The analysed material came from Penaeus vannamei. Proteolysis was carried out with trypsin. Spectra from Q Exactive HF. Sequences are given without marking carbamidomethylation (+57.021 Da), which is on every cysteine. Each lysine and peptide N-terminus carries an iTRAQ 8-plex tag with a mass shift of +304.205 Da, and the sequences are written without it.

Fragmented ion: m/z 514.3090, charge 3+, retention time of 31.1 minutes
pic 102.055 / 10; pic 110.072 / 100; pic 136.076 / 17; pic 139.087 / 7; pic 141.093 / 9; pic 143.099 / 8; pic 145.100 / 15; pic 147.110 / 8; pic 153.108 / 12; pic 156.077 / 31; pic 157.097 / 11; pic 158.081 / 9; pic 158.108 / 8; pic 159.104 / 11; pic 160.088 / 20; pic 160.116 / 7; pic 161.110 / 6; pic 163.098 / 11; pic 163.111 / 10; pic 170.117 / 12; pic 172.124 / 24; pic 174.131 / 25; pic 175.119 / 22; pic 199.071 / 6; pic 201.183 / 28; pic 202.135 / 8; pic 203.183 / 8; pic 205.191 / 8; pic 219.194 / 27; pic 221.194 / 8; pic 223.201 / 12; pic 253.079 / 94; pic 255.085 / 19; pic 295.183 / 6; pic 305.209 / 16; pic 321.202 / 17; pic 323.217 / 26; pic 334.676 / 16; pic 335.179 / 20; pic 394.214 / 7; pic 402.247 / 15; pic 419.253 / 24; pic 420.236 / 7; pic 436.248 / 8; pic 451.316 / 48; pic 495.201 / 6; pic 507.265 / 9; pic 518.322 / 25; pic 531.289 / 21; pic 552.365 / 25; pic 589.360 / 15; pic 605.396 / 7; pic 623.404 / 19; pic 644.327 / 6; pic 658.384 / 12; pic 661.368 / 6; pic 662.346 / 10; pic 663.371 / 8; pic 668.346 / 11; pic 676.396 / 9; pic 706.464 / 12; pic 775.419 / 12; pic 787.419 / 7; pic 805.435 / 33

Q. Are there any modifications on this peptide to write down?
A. Nope.

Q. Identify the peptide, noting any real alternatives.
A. NVASEIATK
Est. probability: 0.99

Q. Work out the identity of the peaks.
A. 102.06 = imm(E), 305.21 = cleaved tag, 419.25 = b(1), 451.32 = y(1), 518.32 = b(2), 552.37 = y(2), 589.36 = b(3), 605.40 = y(3)-18, 623.40 = y(3), 658.38 = b(4)-18, 676.40 = b(4), 787.42 = b(5)-18, 805.44 = b(5)

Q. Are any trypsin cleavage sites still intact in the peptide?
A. There are none.

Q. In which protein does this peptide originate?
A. Putative signal recognition particle receptor subunit alpha-like (C7M84_006128, A0A3R7QRC5), residues 141 to 149; it is shared, with other genes numbering 1.

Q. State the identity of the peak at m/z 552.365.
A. m/z: 552.365 | Ion: y(2) | Description: the last 2 residues (TK), charge 1+

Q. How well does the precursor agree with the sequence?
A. That is an error of -2.0 ppm, since the calculated m/z is 514.3100.